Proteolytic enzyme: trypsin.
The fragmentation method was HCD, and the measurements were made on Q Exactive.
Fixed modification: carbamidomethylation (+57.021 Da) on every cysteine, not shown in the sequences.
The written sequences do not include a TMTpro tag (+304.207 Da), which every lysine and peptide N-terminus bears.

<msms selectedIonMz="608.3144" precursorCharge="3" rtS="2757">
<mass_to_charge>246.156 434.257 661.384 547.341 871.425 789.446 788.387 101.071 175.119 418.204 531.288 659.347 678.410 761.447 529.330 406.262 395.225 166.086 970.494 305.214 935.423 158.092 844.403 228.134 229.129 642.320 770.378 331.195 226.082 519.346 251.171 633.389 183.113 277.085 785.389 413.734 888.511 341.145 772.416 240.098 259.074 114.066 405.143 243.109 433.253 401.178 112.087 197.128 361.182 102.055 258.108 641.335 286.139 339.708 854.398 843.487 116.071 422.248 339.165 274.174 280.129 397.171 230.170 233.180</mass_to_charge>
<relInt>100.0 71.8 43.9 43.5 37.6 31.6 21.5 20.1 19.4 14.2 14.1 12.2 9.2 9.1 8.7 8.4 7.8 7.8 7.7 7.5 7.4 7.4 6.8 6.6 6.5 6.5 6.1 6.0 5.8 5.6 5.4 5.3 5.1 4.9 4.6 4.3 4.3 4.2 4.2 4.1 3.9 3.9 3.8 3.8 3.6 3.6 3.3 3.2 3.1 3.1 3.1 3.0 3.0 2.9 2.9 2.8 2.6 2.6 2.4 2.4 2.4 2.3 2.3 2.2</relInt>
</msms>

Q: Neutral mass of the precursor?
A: Multiplying (m/z − 1.00728) by 3 gives a neutral mass of 1821.921 Da.

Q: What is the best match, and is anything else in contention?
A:
* ELNQVM(+15.99)EQLGDAR, 99%

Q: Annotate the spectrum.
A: 175.119 -> y1 | 246.156 -> y2 | 361.182 -> y3 | 418.204 -> y4 | 531.288 -> y5 | 659.347 -> y6 | 788.387 -> y7 | 935.423 -> y8 | 434.257 -> b1 | 547.341 -> b2 | 661.384 -> b3 | 789.446 -> b4 | 888.511 -> b5 | 158.092 -> y1-NH3 | 229.129 -> y2-NH3 | 401.178 -> y4-NH3 | 641.335 -> y6-H2O | 642.320 -> y6-NH3 | 770.378 -> y7-H2O | 871.425 -> y8-CH4SO | 970.494 -> y9-CH4SO | 529.330 -> b2-H2O | 772.416 -> b4-NH3 | 406.262 -> a1 | 519.346 -> a2 | 633.389 -> a3 | 761.447 -> a4 | 228.134 -> int LN | 240.098 -> int EQ-H2O | 243.109 -> int NQ | 258.108 -> int EQ | 259.074 -> int M(+15.99)E-H2O | 277.085 -> int M(+15.99)E | 286.139 -> int LGD | 405.143 -> int M(+15.99)EQ | 101.071 -> immonium Q | 102.055 -> immonium E | 112.087 -> immonium R-NH3 | 305.214 -> cleaved tag

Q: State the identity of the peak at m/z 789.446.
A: Ion b4 is the peak at m/z 789.446: the first 4 residues (ELNQ), charge 1+.

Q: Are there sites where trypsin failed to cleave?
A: Zero.